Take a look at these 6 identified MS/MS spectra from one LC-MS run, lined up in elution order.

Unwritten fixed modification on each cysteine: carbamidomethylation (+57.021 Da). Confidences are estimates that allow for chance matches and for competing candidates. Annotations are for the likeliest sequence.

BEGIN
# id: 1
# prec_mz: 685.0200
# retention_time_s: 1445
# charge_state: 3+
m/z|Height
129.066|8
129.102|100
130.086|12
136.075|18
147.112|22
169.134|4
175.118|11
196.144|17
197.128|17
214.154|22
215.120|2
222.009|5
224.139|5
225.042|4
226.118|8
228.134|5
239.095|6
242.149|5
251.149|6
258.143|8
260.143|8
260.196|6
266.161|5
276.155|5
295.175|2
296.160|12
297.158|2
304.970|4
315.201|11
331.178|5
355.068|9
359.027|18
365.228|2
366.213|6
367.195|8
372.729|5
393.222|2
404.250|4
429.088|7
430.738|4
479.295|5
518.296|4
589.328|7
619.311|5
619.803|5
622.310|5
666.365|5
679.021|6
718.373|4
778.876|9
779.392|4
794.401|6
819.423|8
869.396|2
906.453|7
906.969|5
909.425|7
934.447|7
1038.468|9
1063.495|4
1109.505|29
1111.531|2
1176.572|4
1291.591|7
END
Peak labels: 147.112: y1; 276.155: y2; 404.250: y3; 518.296: y4; 589.328: y5; 718.373: y6; 819.423: y7; 934.447: y8; 1063.495: y9; 1176.572: y10; 1291.591: y11; 778.876: y13^2; 906.453: y16^2; 242.149: b2; 129.102: y1-H2O; 130.086: y1-NH3; 258.143: y2-H2O; 224.139: b2-H2O; 295.175: b3-H2O; 296.160: b3-NH3; 366.213: b4-H2O; 367.195: b4-NH3; 479.295: b5-H2O; 372.729: b7-H2O^2; 430.738: b8-NH3^2; 214.154: a2; 679.021: prec-H2O^3; 393.222: internal AAIH
Leading candidate: QIAAIHKDLEDTEANKEK (firm)
Chemical formula: C87H145N25O32 | Protein match: Structural maintenance of chromosomes protein 3 (Smc3, Q9CW03)
Likely interfering peptide: MKAEDGENYAIK (2+, m/z 684.82): 260.143: b2; 260.196: y2; 331.178: b3; 794.401: y7; 909.425: y8; 1038.468: y9; 1109.505: y10

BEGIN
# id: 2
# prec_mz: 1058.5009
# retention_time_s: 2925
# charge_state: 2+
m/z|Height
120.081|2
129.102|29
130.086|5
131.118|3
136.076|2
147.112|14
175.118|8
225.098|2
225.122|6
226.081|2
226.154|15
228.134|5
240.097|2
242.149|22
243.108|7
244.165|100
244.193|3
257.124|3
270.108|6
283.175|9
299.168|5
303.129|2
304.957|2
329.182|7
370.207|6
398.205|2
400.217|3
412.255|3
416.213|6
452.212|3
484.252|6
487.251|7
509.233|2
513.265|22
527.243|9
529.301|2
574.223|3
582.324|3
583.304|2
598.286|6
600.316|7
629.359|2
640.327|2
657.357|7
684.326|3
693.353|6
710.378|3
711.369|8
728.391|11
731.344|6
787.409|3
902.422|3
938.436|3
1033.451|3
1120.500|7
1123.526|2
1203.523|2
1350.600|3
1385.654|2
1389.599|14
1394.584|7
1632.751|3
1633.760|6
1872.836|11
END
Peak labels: 147.112: y1; 244.165: y2; 416.213: y4; 513.265: y5; 731.344: y7; 1203.523: y11; 1632.751: y15; 242.149: b2; 370.207: b3; 484.252: b4; 1385.654: b12; 1872.836: b17; 129.102: y1-H2O; 130.086: y1-NH3; 226.154: y2-H2O; 398.205: y4-H2O; 225.122: b2-NH3; 684.326: b12-H2O^2; 243.108: internal QN; 257.124: internal QQ; 270.108: internal PGD; 283.175: internal PGK; 120.081: Imm-F
Leading candidate: LQQNPGKFDELDMSPGDPK (firm)
Chemical formula: C91H142N24O32S | Protein match: TBC1 domain family member 10A (Tbc1d10a, P58802)

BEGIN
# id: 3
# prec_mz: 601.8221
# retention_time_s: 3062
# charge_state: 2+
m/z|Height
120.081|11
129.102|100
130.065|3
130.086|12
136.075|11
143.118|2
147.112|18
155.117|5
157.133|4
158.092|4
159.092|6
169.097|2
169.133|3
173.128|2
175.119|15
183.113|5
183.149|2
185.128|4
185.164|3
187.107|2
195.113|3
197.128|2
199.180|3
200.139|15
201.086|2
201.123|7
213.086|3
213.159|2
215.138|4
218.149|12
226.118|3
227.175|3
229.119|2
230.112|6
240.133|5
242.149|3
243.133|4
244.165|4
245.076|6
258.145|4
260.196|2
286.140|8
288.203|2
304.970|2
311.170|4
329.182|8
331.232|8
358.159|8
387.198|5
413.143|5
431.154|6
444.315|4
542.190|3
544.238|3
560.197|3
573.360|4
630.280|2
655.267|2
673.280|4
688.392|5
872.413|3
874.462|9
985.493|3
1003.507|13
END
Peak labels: 147.112: y1; 218.149: y2; 331.232: y3; 444.315: y4; 573.360: y5; 688.392: y6; 874.462: y7; 1003.507: y8; 200.139: b2; 329.182: b3; 630.280: b5; 872.413: b7; 985.493: b8; 129.102: y1-H2O; 130.086: y1-NH3; 201.123: y2-NH3; 183.113: b2-NH3; 311.170: b3-H2O; 358.159: internal DEL; 413.143: internal EWD-H2O; 431.154: internal EWD; 544.238: internal WDEL; 560.197: internal EWDE; 159.092: Imm-W
Leading candidate: AKEWDELLAK (firm)
Chemical formula: C55H87N13O17 | Protein match: Chromatin assembly factor 1 subunit A (Chaf1a, Q9QWF0)

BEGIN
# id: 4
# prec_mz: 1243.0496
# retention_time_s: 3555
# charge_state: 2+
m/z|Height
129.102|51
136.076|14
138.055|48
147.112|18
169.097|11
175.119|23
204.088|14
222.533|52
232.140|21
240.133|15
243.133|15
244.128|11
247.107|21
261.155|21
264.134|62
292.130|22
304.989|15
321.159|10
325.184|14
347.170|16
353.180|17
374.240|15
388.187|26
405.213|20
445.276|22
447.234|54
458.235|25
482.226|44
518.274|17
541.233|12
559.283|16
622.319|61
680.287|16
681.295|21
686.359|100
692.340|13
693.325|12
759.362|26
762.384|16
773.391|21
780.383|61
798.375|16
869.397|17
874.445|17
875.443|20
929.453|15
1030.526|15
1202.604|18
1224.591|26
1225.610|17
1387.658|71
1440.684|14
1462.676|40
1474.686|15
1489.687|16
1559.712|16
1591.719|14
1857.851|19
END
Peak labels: 147.112: y1; 261.155: y2; 447.234: y3; 518.274: y4; 686.359: y6; 773.391: y7; 874.445: y8; 1462.676: y14; 1591.719: y15; 292.130: b2; 405.213: b3; 129.102: y1-H2O; 244.128: y2-NH3; 388.187: b3-NH3; 264.134: a2; 240.133: internal PAA; 136.076: Imm-Y
Leading candidate: QYLEDSSAEASSDLDTSPAAWNK (firm)
Chemical formula: C105H157N27O43 | Protein match: ATP-dependent DNA helicase Q1 (Recql, Q9Z129)

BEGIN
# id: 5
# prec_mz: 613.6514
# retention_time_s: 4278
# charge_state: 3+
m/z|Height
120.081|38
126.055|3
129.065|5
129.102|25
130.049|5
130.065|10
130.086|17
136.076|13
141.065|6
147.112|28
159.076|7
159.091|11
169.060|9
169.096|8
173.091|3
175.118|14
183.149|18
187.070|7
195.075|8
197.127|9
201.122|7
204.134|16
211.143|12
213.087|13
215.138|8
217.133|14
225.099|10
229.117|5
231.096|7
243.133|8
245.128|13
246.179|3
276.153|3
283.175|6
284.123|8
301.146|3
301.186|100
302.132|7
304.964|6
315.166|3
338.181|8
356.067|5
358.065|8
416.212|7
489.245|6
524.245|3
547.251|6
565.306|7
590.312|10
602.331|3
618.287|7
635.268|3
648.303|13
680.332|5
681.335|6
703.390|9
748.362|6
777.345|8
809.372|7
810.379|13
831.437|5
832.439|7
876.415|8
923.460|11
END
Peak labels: 147.112: y1; 276.153: y2; 590.312: y5; 703.390: y6; 832.439: y7; 187.070: b2; 129.102: y1-H2O; 130.086: y1-NH3; 130.065: y2-NH3^2; 169.060: b2-H2O; 635.268: b6-H2O; 748.362: b7-H2O; 876.415: b8-H2O; 159.076: a2
Leading candidate: EGEISHLQLEISNLEK (good)
Chemical formula: C79H131N21O29 | Protein match: TATA element modulatory factor (Tmf1, B9EKI3)

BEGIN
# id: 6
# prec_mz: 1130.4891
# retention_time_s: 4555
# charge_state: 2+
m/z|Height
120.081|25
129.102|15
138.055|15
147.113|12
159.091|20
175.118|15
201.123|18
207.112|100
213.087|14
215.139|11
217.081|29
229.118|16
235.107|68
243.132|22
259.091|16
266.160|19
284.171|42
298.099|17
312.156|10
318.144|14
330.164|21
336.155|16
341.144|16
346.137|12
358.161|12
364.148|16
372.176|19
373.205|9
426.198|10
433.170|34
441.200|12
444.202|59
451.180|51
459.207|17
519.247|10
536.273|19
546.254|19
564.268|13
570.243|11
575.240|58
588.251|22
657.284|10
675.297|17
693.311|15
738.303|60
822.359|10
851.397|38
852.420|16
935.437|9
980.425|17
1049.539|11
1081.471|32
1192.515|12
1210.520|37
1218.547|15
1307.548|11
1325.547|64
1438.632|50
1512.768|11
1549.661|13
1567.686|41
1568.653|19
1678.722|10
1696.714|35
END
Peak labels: 147.113: y1; 284.171: y2; 444.202: y3; 575.240: y4; 738.303: y5; 851.397: y6; 980.425: y7; 1081.471: y8; 1210.520: y9; 1325.547: y10; 1438.632: y11; 1567.686: y12; 1696.714: y13; 235.107: b2; 336.155: b3; 451.180: b4; 564.268: b5; 693.311: b6; 822.359: b7; 935.437: b8; 129.102: y1-H2O; 266.160: y2-H2O; 1192.515: y9-H2O; 1307.548: y10-H2O; 1549.661: y12-H2O; 1678.722: y13-H2O; 318.144: b3-H2O; 433.170: b4-H2O; 546.254: b5-H2O; 675.297: b6-H2O; 207.112: a2; 536.273: a5; 201.123: internal DL-CO; 215.139: internal LE-CO; 217.081: internal TD; 229.118: internal DL; 243.132: internal LE; 259.091: internal EE; 298.099: internal CH; 312.156: internal TDL-H2O; 330.164: internal TDL; 346.137: internal FTD-H2O; 358.161: internal DLE; 364.148: internal FTD; 372.176: internal LEE; 459.207: internal TDLE; 120.081: Imm-F
Leading candidate: SFTDLEELDETELYMCHK (firm)
Chemical formula: C97H146N22O36S2 | Protein match: Ubiquitin carboxyl-terminal hydrolase 3 (Usp3, Q91W36)

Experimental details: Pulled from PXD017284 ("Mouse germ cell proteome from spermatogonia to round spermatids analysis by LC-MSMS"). Sample source (organism): Mus musculus. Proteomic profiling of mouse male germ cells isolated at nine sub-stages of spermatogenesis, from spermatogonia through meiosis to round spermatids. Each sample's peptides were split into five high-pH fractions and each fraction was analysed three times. Experimental condition: material: male germ cells; fraction: fraction 1. The sample was digested using trypsin. The fragmentation method was HCD, and the measurements were made on Q Exactive HF.